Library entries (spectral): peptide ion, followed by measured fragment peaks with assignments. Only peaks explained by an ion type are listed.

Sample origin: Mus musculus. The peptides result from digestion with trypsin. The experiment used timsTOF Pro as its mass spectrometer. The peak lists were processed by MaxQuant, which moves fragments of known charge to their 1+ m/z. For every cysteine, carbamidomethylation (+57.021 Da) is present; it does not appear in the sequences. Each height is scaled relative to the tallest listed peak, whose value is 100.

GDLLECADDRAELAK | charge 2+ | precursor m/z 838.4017
286.1412; 15% <b3>
528.2598; 5% <b5>
664.7701; 5% <b12-NH3++>
673.2879; 14% <b12++>
802.4499; 1% <y7>
899.4627; 5% <y8-H2O>
917.4575; 14% <y8>
988.5104; 9% <y9>
1148.5413; 12% <y10>
1345.5623; 7% <b12>
1390.6599; 8% <y12>
1503.7605; 14% <y13>
1675.7968; 100% <prec>
Match confidence: firm, 99%